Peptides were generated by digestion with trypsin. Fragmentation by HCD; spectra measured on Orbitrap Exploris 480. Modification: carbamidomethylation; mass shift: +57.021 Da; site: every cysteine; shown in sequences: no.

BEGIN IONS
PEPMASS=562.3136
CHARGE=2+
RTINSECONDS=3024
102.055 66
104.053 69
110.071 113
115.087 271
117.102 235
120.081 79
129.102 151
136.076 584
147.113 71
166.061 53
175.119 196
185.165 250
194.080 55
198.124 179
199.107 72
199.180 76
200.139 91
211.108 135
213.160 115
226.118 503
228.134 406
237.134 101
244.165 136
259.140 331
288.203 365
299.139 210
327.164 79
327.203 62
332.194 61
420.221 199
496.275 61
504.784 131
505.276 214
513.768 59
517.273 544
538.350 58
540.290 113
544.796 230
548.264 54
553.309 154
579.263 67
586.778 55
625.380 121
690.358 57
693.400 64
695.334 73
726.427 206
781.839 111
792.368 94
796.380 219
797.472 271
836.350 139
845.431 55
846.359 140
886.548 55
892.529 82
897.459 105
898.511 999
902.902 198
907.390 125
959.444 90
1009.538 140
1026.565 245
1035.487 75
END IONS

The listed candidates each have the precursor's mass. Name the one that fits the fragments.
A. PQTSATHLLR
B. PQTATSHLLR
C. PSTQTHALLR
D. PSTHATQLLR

B
Count the b and y ions that match: 8 for A, 10 for B, 3 for C and 3 for D.

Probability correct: 99%
Annotation:
175.119 → y1
288.203 → y2
538.350 → y4
625.380 → y5
726.427 → y6
797.472 → y7
898.511 → y8
1026.565 → y9
226.118 → b2
327.164 → b3
1009.538 → y9-NH3
504.784 → y9-H2O 2+
505.276 → y9-NH3 2+
198.124 → a2
553.309 → parent-H2O 2+
110.071 → immonium H